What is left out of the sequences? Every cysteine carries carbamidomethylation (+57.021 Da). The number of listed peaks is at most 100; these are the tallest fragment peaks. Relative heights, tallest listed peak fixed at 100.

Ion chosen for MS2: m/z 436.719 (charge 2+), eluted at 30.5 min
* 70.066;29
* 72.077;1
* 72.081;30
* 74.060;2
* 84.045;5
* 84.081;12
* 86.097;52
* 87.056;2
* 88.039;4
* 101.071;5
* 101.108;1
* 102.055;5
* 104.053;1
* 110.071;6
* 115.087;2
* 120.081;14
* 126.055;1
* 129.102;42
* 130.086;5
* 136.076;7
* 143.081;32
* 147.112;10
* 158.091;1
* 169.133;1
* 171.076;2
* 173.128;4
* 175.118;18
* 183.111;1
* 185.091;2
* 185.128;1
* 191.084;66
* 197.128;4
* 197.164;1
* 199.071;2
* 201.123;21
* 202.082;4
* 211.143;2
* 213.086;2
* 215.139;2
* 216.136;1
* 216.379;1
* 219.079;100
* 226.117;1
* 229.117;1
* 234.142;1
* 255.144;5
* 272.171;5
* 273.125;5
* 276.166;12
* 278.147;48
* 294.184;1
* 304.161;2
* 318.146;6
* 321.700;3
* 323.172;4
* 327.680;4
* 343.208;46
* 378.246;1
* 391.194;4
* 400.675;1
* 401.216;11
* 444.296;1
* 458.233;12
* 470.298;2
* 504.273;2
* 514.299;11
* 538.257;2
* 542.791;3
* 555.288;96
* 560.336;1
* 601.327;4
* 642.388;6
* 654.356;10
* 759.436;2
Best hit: SMVPDAPR (0.99)
Mods: none
Calculated mass: 871.4222 Da
Explained intensity: 60%
Backbone bonds with an ion: 6 of 7
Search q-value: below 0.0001
Observed mass: 871.423 Da
Order not fixed by the main ion series: S1-M2
Labelled peaks: [(70.07, "P immonium"), (72.08, "V immonium"), (88.04, "D immonium"), (104.05, "M immonium"), (158.09, "y1-NH3"), (169.13, "internal VP-CO"), (175.12, "y1"), (185.09, "internal PD-CO"), (191.08, "a2"), (197.13, "internal VP"), (213.09, "internal PD"), (219.08, "b2"), (255.14, "y2-NH3"), (272.17, "y2"), (278.15, "y5²⁺"), (318.15, "b3"), (327.68, "y6²⁺"), (343.21, "y3"), (458.23, "y4"), (538.26, "y5-NH3"), (555.29, "y5"), (654.36, "y6")]

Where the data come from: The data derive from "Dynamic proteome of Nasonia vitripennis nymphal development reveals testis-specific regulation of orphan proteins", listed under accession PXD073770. Derived from Nasonia vitripennis. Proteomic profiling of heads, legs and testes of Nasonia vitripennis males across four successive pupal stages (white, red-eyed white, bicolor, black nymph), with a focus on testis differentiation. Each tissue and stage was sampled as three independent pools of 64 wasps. Peptides were produced with trypsin as the protease. Acquired on Q Exactive HF.